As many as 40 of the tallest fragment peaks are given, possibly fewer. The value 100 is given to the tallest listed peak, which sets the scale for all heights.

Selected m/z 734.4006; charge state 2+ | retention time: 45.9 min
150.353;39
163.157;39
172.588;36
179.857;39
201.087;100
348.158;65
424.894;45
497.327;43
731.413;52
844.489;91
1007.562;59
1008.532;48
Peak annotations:
m/z 731.413: y6
m/z 844.489: y7 +I
m/z 1007.562: y8 +Y
m/z 201.087: b2 +EA
m/z 348.158: b3 +F
Candidate peptides:
1) EAFLYILGWDIK 0.90
Modifications: none | Cleavages seen: 5 of 11 | Residues whose order the peaks leave open: E1-A2, L7-K12

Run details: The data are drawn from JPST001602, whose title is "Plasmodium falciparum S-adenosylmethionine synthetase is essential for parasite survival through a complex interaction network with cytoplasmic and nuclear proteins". The study characterises S-adenosylmethionine synthetase (PfSAMS) of Plasmodium falciparum with a conditional knockdown and proximity-dependent biotin identification (BioID). Parasite lines expressing PfSAMS fused to GFP-BirA were biotin-labelled, and biotinylated proteins from schizonts or gametocytes were enriched on streptavidin and compared with controls to define the PfSAMS interaction network. Proteolysis: trypsin. Precursor fragmentation: HCD.